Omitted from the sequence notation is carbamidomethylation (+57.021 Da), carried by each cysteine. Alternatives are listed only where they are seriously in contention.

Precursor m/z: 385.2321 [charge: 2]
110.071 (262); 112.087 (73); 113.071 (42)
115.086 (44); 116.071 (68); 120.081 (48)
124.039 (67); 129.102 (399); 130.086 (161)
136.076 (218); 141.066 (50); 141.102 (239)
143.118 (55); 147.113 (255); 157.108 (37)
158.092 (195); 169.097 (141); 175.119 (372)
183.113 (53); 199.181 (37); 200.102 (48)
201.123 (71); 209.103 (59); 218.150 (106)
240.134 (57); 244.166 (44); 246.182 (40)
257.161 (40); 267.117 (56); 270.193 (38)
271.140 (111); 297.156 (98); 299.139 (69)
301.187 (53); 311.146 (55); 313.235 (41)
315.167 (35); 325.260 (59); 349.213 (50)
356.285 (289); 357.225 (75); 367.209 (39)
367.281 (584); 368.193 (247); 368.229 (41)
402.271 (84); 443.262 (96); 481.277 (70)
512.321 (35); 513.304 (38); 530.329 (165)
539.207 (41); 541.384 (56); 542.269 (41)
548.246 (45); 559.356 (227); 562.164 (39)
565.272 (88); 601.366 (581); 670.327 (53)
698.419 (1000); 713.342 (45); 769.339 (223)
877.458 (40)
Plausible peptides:
- APAQAIAK, secure, 99%
Chemical formula: C34H60N10O10
Calculated monoisotopic mass: 768.4494 Da
Explained intensity: 47%
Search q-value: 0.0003
Observed mass: 768.450 Da
What each peak is:
110.071 (262) ?; 112.087 (73) ?; 113.071 (42) ?
115.086 (44) ?; 116.071 (68) ?; 120.081 (48) ?
124.039 (67) ?; 129.102 (399) y1-H2O; 130.086 (161) y1-NH3
136.076 (218) ?; 141.066 (50) ?; 141.102 (239) a2
143.118 (55) ?; 147.113 (255) y1; 157.108 (37) ?
158.092 (195) ?; 169.097 (141) b2; 175.119 (372) ?
183.113 (53) ?; 199.181 (37) ?; 200.102 (48) ?
201.123 (71) y2-NH3; 209.103 (59) ?; 218.150 (106) y2
240.134 (57) b3; 244.166 (44) ?; 246.182 (40) ?
257.161 (40) ?; 267.117 (56) ?; 270.193 (38) ?
271.140 (111) int AQA; 297.156 (98) int PAQ; 299.139 (69) ?
301.187 (53) y6^2; 311.146 (55) ?; 313.235 (41) ?
315.167 (35) ?; 325.260 (59) ?; 349.213 (50) ?
356.285 (289) ?; 357.225 (75) ?; 367.209 (39) ?
367.281 (584) ?; 368.193 (247) b4; 368.229 (41) ?
402.271 (84) y4; 443.262 (96) ?; 481.277 (70) int PAQAI
512.321 (35) ?; 513.304 (38) y5-NH3; 530.329 (165) y5
539.207 (41) ?; 541.384 (56) ?; 542.269 (41) ?
548.246 (45) ?; 559.356 (227) ?; 562.164 (39) ?
565.272 (88) ?; 601.366 (581) y6; 670.327 (53) ?
698.419 (1000) y7; 713.342 (45) ?; 769.339 (223) ?
877.458 (40) ?

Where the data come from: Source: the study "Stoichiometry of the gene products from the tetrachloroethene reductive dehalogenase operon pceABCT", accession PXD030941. Protease for the digest: trypsin. Note that the instrument was Orbitrap Exploris 480.